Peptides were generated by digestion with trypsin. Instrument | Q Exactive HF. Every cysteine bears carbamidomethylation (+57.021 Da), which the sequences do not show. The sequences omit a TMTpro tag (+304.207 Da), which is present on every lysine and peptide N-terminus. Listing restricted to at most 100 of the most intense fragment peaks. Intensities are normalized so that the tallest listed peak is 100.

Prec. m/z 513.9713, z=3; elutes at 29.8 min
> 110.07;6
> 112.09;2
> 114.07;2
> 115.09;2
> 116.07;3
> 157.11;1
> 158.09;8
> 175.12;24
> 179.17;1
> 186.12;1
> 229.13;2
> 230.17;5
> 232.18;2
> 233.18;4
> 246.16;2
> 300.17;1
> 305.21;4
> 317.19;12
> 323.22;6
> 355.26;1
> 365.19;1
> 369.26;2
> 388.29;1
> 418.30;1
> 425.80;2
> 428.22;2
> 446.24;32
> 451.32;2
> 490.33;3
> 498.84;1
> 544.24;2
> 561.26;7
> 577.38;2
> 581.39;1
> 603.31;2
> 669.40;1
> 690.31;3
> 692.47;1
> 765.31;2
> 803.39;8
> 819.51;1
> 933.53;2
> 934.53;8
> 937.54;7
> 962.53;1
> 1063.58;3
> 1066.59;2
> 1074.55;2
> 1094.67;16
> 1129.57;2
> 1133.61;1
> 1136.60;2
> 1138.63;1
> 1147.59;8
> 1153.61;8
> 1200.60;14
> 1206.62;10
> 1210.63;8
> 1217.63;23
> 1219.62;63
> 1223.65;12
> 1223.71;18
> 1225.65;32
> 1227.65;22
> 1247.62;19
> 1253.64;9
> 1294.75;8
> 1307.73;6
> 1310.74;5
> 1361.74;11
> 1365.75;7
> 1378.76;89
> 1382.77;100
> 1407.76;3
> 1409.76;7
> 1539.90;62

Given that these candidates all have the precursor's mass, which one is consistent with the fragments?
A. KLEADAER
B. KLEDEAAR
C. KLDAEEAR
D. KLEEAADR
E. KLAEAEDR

Answer: B, KLEDEAAR. For the b and y ions, the match counts are 7 for A, 13 for B, 7 for C, 7 for D and 5 for E.

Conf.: near certain, 99%
Ion assignments:
112.09	R-NH3 immonium
157.11	y1-H2O
158.09	y1-NH3
175.12	y1
229.13	y2-NH3
246.16	y2
300.17	y3-NH3
305.21	intact tag
317.19	y3
369.26	b1++
425.80	b2++
428.22	y4-H2O
446.24	y4
490.33	b3++
544.24	y5-NH3
561.26	y5
690.31	y6
803.39	y7
1094.67	b4
1223.71	b5
1294.75	b6
1539.90	prec